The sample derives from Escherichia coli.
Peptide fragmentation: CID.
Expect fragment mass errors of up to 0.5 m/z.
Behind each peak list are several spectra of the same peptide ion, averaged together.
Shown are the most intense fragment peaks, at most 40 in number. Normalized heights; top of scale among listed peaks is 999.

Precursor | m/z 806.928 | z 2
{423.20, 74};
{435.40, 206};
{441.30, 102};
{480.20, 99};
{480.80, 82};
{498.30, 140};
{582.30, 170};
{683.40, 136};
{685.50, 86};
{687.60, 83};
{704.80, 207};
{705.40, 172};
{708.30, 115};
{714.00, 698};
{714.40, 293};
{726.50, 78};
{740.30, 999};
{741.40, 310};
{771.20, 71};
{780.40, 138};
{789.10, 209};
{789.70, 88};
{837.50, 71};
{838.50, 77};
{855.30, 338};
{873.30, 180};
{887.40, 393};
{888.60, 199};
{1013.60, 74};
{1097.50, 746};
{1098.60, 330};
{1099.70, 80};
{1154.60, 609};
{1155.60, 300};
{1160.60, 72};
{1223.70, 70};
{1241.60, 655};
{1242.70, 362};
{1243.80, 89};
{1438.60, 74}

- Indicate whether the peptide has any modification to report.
  None.

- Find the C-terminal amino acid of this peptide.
  R, arginine.

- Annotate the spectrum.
  y6 = 740.30; y9 = 1097.50; y14^2+ = 714.00; y11 = 1241.60; y10 = 1154.60; y7 = 887.40; y11 isotope = 1242.70; b10-H2O = 855.30; y9 isotope = 1098.60; y6 isotope = 741.40; y10 isotope = 1155.60; y14-H2O^2+ = 704.80; y3 = 435.40; y7 isotope = 888.60; b10 = 873.30; y4 = 582.30; b7-H2O = 498.30; y5 = 683.40; b9-H2O = 708.30; y13^2+ = 685.50; b9 = 726.50; b12-H2O = 1013.60; b15 = 1438.60; b13-H2O = 1160.60; y11-H2O = 1223.70

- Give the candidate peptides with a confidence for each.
  SVGGASGPLFGTFFIR
Reliability: 0.99
Other contenders: nothing close

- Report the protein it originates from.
  PEP-dependent dihydroxyacetone kinase, ADP-binding subunit DhaL (dhaL, P76014), residues 75 to 90.

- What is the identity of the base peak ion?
  That's y6 at m/z 740.30, in other words the last 6 residues (GTFFIR), charge 1+.

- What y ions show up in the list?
  y3, y4, y5, y6, y7, y9, y10, y11, y13 and y14.